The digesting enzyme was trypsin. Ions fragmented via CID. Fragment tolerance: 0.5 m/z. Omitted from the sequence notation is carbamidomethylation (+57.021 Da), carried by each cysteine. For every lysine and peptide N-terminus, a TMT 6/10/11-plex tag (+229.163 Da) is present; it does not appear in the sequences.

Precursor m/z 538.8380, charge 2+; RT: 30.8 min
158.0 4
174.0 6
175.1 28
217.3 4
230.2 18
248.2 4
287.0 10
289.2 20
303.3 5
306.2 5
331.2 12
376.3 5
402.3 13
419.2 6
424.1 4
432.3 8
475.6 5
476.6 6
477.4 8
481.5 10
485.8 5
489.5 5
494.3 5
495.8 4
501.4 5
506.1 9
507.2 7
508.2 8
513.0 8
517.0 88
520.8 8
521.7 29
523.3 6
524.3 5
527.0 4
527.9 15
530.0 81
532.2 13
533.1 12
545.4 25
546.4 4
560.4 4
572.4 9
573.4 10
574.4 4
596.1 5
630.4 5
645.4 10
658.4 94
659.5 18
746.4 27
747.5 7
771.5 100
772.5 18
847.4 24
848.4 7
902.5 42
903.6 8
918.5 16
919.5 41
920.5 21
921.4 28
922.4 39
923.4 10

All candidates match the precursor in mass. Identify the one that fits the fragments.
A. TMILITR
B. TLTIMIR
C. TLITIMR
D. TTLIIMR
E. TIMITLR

D

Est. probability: 0.99
Fragment matches:
158.0	y1-NH3
175.1	y1
303.3	a1
306.2	y2
331.2	b1
419.2	y3
432.3	b2
530.0	parent-H2O^2+
532.2	y4
545.4	b3
546.4	b3 iso1
630.4	a4
645.4	y5
658.4	b4
659.5	b4 iso1
746.4	y6
747.5	y6 iso1
771.5	b5
772.5	b5 iso1
902.5	b6
903.6	b6 iso1